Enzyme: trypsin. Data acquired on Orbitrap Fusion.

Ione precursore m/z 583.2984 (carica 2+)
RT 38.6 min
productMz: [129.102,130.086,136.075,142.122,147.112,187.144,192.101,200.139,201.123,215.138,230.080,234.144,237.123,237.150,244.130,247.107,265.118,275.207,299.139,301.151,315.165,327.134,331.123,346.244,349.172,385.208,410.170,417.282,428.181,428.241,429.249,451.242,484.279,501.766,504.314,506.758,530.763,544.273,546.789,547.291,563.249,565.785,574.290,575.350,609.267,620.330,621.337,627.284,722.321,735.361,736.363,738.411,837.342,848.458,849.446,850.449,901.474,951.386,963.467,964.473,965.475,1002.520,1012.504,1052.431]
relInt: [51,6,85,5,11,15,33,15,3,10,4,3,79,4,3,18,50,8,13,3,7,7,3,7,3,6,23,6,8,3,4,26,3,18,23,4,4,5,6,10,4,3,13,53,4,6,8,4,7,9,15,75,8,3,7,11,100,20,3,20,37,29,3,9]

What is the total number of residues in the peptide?
The peptide has 10 residues.

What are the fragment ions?
129.102 y1-H2O, 130.086 y1-NH3, 136.075 immonium Y, 147.112 y1, 200.139 internal AK, 237.123 a2, 247.107 b2-H2O, 265.118 b2, 275.207 y2, 299.139 internal YY-CO, 301.151 internal ASAA, 327.134 internal YY, 346.244 y3, 410.170 b3-H2O, 417.282 y4, 428.181 b3, 451.242 y8^2, 501.766 y9^2, 504.314 y5, 574.290 prec-H2O^2, 575.350 y6, 738.411 y7, 901.474 y8, 1002.520 y9

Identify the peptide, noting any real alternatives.
YTYYASAAKK (0.99)

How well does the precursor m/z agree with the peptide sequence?
m/z (calc) = 583.2980; error = +0.6 ppm.

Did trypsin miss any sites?
Missed cleavages: 1; C-terminal to K9.

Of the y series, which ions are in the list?
y1, y2, y3, y4, y5, y6, y7, y8 and y9.